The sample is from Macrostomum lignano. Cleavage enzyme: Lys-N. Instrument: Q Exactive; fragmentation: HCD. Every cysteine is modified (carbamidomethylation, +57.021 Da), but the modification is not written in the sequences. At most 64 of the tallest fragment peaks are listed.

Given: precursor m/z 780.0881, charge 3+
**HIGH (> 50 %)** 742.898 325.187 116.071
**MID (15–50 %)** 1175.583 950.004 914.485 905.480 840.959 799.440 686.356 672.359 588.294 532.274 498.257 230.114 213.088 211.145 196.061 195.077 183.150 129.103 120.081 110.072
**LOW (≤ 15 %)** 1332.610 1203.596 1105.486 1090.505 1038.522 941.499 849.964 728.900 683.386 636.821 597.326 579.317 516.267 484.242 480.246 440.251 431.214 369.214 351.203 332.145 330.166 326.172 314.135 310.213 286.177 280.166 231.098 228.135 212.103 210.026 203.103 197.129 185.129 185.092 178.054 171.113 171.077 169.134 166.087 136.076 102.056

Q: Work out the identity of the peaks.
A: 116.071 (y1), 230.114 (y2), 440.251 (y4), 683.386 (b6), 1038.522 (b9), 1175.583 (b10), 588.294 (b10^2), 636.821 (b11^2), 686.356 (b12^2), 742.898 (b13^2), 799.440 (b14^2), 849.964 (b15^2), 914.485 (b16^2), 950.004 (b17^2), 212.103 (y2-H2O), 213.088 (y2-NH3), 325.187 (y3-H2O), 326.172 (y3-NH3), 840.959 (b15-H2O^2), 905.480 (b16-H2O^2), 941.499 (b17-NH3^2), 169.134 (internal PV-CO), 171.113 (internal VA), 183.150 (internal PL-CO), 197.129 (internal PV), 203.103 (internal TE-CO), 211.145 (internal PL), 228.135 (internal LN), 231.098 (internal TE), 310.213 (internal PVL), 102.056 (imm. E), 110.072 (imm. H)

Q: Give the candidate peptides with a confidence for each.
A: NELRVAPEEHPVLLTEAPLNP [99%]

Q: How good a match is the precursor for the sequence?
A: The computed m/z is 780.0849; the error is therefore +4.1 ppm.

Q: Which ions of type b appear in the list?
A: b6, b9, b10, b11, b12, b13, b14, b15, b16 and b17.